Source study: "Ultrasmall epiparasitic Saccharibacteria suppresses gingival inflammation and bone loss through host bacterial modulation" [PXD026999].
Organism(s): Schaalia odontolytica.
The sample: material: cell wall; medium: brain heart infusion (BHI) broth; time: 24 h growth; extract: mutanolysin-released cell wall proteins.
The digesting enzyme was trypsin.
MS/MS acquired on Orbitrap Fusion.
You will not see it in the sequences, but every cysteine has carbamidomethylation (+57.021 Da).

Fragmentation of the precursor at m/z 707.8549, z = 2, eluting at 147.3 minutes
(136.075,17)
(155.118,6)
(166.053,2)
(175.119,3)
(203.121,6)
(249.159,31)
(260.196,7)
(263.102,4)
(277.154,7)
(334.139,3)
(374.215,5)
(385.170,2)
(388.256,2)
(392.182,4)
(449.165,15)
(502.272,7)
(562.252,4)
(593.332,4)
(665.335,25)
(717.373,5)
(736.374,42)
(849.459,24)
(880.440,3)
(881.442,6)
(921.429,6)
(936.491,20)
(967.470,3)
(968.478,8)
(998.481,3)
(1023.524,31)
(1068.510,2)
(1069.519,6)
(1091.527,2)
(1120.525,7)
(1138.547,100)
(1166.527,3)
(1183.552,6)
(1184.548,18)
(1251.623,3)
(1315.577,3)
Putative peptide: YIDSSLAYQGAAR 99%
Formula: C62H95N17O21
Calculated mass: 1413.6888 Da
Bonds covered: 10 of 12
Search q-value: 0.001
Protein's organism: Schaalia odontolytica
Residues the ladder does not order: G10-A12
Ions assigned:
(136.075,17) (imm Y)
(155.118,6) (unknown)
(166.053,2) (unknown)
(175.119,3) (y1)
(203.121,6) (unknown)
(249.159,31) (a2)
(260.196,7) (unknown)
(263.102,4) (unknown)
(277.154,7) (b2)
(334.139,3) (unknown)
(374.215,5) (y4)
(385.170,2) (unknown)
(388.256,2) (unknown)
(392.182,4) (b3)
(449.165,15) (unknown)
(502.272,7) (y5)
(562.252,4) (unknown)
(593.332,4) (unknown)
(665.335,25) (y6)
(717.373,5) (unknown)
(736.374,42) (y7)
(849.459,24) (y8)
(880.440,3) (unknown)
(881.442,6) (unknown)
(921.429,6) (unknown)
(936.491,20) (y9)
(967.470,3) (unknown)
(968.478,8) (unknown)
(998.481,3) (unknown)
(1023.524,31) (y10)
(1068.510,2) (unknown)
(1069.519,6) (unknown)
(1091.527,2) (unknown)
(1120.525,7) (unknown)
(1138.547,100) (y11)
(1166.527,3) (unknown)
(1183.552,6) (unknown)
(1184.548,18) (unknown)
(1251.623,3) (y12)
(1315.577,3) (unknown)